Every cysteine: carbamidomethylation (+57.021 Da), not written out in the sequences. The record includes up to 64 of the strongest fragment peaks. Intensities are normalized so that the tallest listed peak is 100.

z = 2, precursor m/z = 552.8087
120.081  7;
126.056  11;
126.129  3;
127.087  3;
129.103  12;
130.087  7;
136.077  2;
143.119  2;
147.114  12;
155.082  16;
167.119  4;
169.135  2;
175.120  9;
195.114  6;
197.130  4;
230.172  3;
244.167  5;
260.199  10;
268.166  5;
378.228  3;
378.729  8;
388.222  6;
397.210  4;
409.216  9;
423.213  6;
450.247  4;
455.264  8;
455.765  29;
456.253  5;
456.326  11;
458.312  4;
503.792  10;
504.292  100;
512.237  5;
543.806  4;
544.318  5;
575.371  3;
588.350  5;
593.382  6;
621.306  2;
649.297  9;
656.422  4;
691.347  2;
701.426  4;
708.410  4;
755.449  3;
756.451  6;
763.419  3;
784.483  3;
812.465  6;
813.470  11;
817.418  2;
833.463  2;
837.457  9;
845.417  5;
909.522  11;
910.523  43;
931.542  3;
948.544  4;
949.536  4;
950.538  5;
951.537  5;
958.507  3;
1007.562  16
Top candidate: PGIEDHPVLK
Confidence in the match: 0.99
Formula: C50H81N13O15; Calculated mass: 1103.5975 Da; Precursor mass error: +4.8 ppm
Assigned peaks: 127.087: a2, 129.103: y1-H2O, 130.087: y1-NH3, 147.114: y1, 155.082: b2, 169.135: int. PV-CO, 197.130: int. PV, 260.199: y2, 268.166: b3, 397.210: b4, 423.213: b8^2, 456.326: y4, 504.292: y9^2, 512.237: b5, 543.806: precursor-H2O^2, 593.382: y5, 621.306: a6, 649.297: b6, 708.410: y6, 817.418: a8, 837.457: y7, 845.417: b8, 950.538: y8, 951.537: y8+i, 958.507: b9, 1007.562: y9

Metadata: Synthetic tryptic peptides representing human proteins were made in pools of about 1,000 peptides and measured by LC-MS/MS. Runs differ by peptide pool and by fragmentation method (HCD, CID, ETD, EThCD), to build a spectral library for deep-learning spectrum prediction. The sample: run type: standard; material: synthetic tryptic peptide pool. Data were collected with HCD fragmentation on Orbitrap Fusion ETD. Source: synthetic peptides.